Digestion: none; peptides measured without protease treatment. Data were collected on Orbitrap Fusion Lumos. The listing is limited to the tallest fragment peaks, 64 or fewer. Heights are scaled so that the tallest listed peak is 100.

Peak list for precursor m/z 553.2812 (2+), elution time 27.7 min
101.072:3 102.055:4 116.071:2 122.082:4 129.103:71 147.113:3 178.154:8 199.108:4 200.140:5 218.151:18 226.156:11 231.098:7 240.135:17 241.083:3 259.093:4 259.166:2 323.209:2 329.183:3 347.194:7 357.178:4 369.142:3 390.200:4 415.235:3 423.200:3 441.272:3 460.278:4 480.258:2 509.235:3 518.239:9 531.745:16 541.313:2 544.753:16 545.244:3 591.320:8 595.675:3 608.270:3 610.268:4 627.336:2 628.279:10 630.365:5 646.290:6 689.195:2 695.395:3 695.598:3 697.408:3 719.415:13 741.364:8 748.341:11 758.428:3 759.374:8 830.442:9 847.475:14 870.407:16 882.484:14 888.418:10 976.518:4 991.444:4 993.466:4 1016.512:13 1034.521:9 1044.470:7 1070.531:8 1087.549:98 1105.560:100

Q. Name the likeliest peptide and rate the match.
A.
  EEQKMIEKA, high, 99%

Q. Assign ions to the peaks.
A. 218.15: y2, 347.19: y3, 460.28: y4, 591.32: y5, 719.42: y6, 847.48: y7, 976.52: y8, 259.09: b2, 646.29: b5, 759.37: b6, 888.42: b7, 1016.51: b8, 200.14: y2-H2O, 329.18: y3-H2O, 830.44: y7-NH3, 415.24: y7-H2O^2, 241.08: b2-H2O, 369.14: b3-H2O, 628.28: b5-H2O, 741.36: b6-H2O, 870.41: b7-H2O, 102.06: a1, 231.10: a2, 1105.56: precursor, 101.07: Imm-Q

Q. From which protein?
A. Mitochondrial import inner membrane translocase subunit Tim22 (TIMM22, Q9Y584), residues 57 to 65.

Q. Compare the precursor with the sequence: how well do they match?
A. Against the calculated m/z of 553.2815, the error is -0.6 ppm.

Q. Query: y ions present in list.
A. y2, y3, y4, y5, y6, y7 and y8.

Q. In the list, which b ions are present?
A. b2, b5, b6, b7 and b8.